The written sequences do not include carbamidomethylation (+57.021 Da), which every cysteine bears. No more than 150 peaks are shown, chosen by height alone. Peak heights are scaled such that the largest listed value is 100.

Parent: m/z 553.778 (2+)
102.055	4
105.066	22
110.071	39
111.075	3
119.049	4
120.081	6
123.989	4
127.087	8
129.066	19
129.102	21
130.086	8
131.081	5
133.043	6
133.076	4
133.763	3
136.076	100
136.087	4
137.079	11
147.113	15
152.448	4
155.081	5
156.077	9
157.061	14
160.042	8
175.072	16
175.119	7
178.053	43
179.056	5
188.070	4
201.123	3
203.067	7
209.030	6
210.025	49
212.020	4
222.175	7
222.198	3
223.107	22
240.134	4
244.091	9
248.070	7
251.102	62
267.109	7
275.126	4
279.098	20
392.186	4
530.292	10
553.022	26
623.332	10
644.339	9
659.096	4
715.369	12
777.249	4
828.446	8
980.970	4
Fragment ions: {"129.102": "y1-H2O", "130.086": "y1-NH3", "136.076": "Y immonium", "137.079": "Y immonium M+1", "147.113": "y1", "251.102": "a2", "279.098": "b2", "392.186": "b3", "530.292": "y5", "644.339": "y6", "715.369": "y7", "828.446": "y8"}
Likeliest peptide: DYLANGPTQK
Chance of being right: 99%
Lower-ranked matches: none close
Chemical formula: C48H75N13O17
Theoretical neutral mass: 1105.5404 Da
Explained intensity: 40%
Cleavages seen: 5 of 9
Neutral mass: 1105.541 Da

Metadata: Proteolytic enzyme: trypsin. Measured on Orbitrap Fusion. The software merged each recognised isotope cluster into one peak at charge 1.